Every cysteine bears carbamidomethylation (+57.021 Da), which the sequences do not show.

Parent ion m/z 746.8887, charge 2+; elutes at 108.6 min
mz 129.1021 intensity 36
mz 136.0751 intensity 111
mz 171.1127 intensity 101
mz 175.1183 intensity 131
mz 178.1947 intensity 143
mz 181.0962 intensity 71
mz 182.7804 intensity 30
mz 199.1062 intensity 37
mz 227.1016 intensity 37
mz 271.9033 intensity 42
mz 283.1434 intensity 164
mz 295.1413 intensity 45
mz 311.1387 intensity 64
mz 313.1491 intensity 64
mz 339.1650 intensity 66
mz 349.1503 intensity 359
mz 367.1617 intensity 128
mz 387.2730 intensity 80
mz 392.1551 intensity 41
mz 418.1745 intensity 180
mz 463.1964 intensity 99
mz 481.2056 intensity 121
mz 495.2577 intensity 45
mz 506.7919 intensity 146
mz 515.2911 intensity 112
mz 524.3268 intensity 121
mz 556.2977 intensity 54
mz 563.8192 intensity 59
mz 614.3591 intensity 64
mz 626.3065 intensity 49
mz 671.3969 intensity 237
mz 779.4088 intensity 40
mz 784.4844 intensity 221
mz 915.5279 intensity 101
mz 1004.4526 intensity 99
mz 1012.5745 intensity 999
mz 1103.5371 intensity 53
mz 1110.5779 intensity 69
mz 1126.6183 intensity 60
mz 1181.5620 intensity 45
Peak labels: 171.1127 internal PT-CO | 175.1183 y1 | 181.0962 internal PT-H2O | 199.1062 internal PT | 295.1413 internal PTN-H2O | 313.1491 internal PTN | 339.1650 a4 | 349.1503 b4-H2O | 367.1617 b4 | 387.2730 y3 | 463.1964 b5-H2O | 481.2056 b5 | 506.7919 y8++ | 524.3268 y4 | 563.8192 y9++ | 671.3969 y5 | 784.4844 y6 | 915.5279 y7 | 1012.5745 y8 | 1126.6183 y9
Peptide matches:
#1 [Gln->pyro-Glu]-QGPTNPMLFHLVR 99%
Elemental formula: C68H105N19O17S; Error: -1.9 ppm; Share of listed intensity explained: 69%; Cleavages seen: 8 of 12; Protein's organism: Homo sapiens; Residues the ladder does not order: Q1-T4, L11-V12

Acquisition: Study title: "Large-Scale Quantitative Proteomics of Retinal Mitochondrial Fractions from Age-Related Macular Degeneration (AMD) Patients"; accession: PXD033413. The sample was sourced from Homo sapiens. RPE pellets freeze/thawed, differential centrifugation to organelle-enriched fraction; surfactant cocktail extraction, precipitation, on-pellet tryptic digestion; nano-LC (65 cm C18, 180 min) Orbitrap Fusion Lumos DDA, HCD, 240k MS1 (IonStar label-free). The sample: material: retinal pigment epithelium, organelle-enriched fraction; clinical group: no AMD (Minnesota Grading System stage 1). The digestion used trypsin. Run on Orbitrap Fusion Lumos.